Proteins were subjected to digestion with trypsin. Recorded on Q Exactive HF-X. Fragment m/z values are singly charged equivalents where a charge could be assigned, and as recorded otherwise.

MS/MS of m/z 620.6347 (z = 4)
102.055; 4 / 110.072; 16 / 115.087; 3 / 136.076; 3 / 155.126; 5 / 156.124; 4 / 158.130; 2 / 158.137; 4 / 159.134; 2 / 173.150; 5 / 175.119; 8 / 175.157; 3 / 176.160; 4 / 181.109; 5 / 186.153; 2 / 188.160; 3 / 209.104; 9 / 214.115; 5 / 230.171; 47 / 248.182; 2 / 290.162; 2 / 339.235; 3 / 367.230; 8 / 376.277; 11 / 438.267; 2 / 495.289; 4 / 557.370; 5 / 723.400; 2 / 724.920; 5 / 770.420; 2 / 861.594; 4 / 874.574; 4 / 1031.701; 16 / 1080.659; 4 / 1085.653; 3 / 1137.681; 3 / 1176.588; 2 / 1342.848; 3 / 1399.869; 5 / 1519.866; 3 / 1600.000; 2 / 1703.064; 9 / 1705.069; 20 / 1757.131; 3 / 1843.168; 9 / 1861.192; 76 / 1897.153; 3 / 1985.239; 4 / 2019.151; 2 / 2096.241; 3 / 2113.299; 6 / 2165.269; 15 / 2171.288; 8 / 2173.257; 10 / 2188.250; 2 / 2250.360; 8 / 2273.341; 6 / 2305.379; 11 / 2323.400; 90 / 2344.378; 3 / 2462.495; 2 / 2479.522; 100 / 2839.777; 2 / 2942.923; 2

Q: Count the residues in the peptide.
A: It contains 14 residues.

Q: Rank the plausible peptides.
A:
* (tmt)-HQVEK(tmt)GPVDAVQK(tmt)K(tmt), 99%

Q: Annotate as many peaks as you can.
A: 102.055 immonium E | 110.072 immonium H | 230.171 intact tag | 339.235 a(1) | 367.230 b(1) | 376.277 y(1) | 495.289 b(2) | 723.400 b(4) | 724.920 b(9)^2 | 861.594 y(3) | 1031.701 y(5) | 1080.659 b(5) | 1137.681 b(6) | 1342.848 y(8) | 1399.869 y(9) | 1519.866 b(10) | 1757.131 y(10) | 1985.239 y(12) | 2113.299 y(13) | 2479.522 precursor

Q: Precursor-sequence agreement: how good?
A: Theory gives m/z 620.6346; the error is then +0.1 ppm.